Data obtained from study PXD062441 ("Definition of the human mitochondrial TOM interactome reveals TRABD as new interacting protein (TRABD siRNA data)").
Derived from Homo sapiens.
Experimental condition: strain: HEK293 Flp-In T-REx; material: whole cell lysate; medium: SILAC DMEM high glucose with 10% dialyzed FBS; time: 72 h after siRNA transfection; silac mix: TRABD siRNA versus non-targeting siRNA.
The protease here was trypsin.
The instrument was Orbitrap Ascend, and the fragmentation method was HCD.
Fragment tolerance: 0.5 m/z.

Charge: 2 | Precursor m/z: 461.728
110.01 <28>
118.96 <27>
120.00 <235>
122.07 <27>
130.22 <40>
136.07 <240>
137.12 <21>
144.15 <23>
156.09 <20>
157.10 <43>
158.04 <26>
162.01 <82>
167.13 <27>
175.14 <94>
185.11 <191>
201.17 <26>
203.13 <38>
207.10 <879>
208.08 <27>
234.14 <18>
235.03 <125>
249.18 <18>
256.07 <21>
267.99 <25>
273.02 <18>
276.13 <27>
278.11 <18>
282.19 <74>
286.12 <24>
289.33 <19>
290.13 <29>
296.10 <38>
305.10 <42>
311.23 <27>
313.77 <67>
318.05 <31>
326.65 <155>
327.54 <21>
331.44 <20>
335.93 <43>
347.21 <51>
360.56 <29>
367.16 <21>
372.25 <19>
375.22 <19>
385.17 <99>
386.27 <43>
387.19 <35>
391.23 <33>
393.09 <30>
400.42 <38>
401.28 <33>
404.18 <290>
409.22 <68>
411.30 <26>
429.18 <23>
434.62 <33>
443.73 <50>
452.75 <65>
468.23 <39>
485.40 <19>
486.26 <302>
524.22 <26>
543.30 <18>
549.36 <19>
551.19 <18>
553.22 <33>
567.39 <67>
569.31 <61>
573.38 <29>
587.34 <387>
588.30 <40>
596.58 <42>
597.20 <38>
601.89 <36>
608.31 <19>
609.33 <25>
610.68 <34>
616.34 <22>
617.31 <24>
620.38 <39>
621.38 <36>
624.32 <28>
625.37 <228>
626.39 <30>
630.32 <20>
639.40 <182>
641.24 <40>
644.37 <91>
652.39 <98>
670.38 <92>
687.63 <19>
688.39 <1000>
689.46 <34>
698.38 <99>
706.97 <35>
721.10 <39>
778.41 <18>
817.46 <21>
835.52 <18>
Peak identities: 185.11 is y1 | 587.34 is y5 | 688.39 is y6 | 235.03 is b2 | 609.33 is b6 | 167.13 is y1-H2O | 569.31 is y5-H2O | 670.38 is y6-H2O | 318.05 is b3-H2O | 207.10 is a2 | 588.30 is y5 iso1 | 689.46 is y6 iso1
Likeliest peptide: YATSVSER[Label:13C(6)15N(4)]
Probability: 95%
Close rivals: none found
Chemical formula: C32[13C]6H61N7[15N]4O15
Bonds covered: 4 of 7
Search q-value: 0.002
From protein: Rab11 family-interacting protein 1 (RAB11FIP1, Q6WKZ4)
Observed mass: 921.441 Da